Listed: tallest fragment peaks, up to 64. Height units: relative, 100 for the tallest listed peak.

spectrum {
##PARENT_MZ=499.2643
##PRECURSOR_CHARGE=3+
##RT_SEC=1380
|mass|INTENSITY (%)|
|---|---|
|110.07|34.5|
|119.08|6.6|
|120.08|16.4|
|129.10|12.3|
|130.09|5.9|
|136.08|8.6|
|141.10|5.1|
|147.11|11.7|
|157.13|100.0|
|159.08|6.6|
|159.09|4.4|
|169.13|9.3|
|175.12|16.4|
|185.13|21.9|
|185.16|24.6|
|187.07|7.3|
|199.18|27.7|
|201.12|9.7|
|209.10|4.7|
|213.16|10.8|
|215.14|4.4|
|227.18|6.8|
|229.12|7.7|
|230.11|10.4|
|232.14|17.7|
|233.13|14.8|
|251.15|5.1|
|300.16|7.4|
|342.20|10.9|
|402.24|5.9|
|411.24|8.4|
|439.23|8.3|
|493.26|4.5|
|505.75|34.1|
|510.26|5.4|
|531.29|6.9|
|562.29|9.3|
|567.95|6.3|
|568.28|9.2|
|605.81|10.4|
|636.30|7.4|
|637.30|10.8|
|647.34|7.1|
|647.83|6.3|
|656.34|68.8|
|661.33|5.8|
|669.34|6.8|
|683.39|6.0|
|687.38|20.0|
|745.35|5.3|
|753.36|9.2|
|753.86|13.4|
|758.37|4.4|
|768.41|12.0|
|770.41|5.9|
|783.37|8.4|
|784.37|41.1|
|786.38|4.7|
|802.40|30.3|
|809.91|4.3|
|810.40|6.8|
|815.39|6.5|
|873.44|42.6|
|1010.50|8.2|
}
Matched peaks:
110.07	imm. H
157.13	a2
159.08	internal AN[Deamidated]-CO
175.12	y1
185.13	b2
187.07	internal AN[Deamidated]
201.12	internal SL
209.10	internal HA
215.14	internal IT
229.12	internal VE
251.15	internal LH
402.24	y3
439.23	internal TSLH
493.26	parent-H2O+++
505.75	y9++
531.29	y4
562.29	y10++
605.81	y11++
647.34	y12-H2O++
647.83	y12-NH3++
656.34	y12++
687.38	y6
802.40	y7
873.44	y8
1010.50	y9
Proposed peptide: AITSLHAN[Deamidated]GVEINR (prob. 99%)
Formula: C63H106N20O22
Mass error: -5.3 ppm
Intensity explained: 55%
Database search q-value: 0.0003
Neutral mass: 1494.771 Da

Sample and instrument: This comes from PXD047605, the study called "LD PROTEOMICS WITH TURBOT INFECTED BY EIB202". The sample was obtained from Scophthalmus maximus. Sample details: material: liver lipid droplets; time: 48 hours post-injection; treatment: PBS injection (control). Digestion protease: trypsin. Note that the data were acquired on Q Exactive HF with HCD fragmentation.